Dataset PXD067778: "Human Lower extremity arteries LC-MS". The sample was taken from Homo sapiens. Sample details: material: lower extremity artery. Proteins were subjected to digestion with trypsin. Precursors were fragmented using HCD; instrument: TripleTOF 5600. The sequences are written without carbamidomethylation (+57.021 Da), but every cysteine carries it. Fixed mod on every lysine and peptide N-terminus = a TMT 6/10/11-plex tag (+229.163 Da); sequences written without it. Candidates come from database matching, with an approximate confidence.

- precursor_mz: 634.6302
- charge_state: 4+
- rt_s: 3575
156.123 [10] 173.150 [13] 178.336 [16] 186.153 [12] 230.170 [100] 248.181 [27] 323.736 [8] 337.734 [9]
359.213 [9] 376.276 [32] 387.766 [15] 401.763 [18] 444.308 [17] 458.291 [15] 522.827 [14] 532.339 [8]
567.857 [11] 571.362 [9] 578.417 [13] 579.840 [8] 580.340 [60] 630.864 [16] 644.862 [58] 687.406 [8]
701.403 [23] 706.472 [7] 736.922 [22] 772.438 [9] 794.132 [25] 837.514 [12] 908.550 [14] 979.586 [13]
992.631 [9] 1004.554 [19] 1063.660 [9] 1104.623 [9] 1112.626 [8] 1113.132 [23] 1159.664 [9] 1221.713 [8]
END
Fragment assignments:
* 376.276 = y_1 +K
* 992.631 = y_4 +MQK
* 1063.660 = y_5 +A
* 532.339 = y_5²⁺
* 567.857 = y_6²⁺ +A
* 337.734 = b_2²⁺ +SK
* 401.763 = b_3²⁺ +Q
* 522.827 = b_5²⁺ +LE
* 1159.664 = b_6 +D
* 580.340 = b_6²⁺
* 644.862 = b_7²⁺ +E
* 701.403 = b_8²⁺ +L
* 736.922 = b_9²⁺ +A
* 772.438 = b_10²⁺ +A
* 230.170 = intact tag
Top hit: SKQLEDELAAMQKK, 0.99
Modified residues: only the fixed ones; Molecular formula: C100[13C]16H199N23[15N]4O32S; Calculated monoisotopic mass: 2534.4913 Da; Matched intensity: 54%; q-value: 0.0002; Protein match: Tropomyosin alpha-3 chain (TPM3, P06753); Location: 37-50; Protein's organism: Homo sapiens; Residues the ladder does not order: S1-K2, L4-E5, M11-K13